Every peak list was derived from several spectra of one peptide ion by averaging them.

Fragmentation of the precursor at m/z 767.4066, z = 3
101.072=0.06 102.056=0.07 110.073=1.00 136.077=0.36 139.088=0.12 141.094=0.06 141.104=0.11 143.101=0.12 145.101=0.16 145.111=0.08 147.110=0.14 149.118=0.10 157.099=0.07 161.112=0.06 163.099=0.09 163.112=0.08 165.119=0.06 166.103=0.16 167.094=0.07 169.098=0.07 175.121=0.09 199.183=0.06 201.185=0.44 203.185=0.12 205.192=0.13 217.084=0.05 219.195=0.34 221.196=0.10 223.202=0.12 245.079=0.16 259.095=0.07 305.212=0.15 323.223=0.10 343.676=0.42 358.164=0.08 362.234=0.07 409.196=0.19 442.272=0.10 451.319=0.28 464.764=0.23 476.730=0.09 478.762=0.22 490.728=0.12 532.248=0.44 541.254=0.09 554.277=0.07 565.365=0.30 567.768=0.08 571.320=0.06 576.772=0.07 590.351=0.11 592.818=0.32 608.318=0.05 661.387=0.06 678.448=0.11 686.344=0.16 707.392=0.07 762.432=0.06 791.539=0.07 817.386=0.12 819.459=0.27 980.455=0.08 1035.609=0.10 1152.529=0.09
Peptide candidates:
  (itraq8)-HEDMYTAIN(deam)ELINK(itraq8), secure
Chemical formula: C87[13C]14H162N24[15N]2O32S
Calculated mass: 2299.1980 Da
From protein: Ribosome-associated inhibitor A (raiA, P0AD49)
Location: 67-80
Fragment matches: 451.32 y1, 565.37 y2, 678.45 y3, 791.54 y4, 1035.61 y6, 442.27 b1, 571.32 b2, 686.34 b3, 343.68 b3 2+, 817.39 b4, 409.20 b4 2+, 980.46 b5, 490.73 b5 2+, 541.25 b6 2+, 1152.53 b7, 576.77 b7 2+, 532.25 b6-H2O 2+, 567.77 b7-H2O 2+, 217.08 int(ED-CO), 245.08 int(ED), 358.16 int(IN(deam)E), 102.06 E immonium, 110.07 H immonium, 136.08 Y immonium, 305.21 intact tag

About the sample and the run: Source species: Escherichia coli. Fragmentation method: HCD.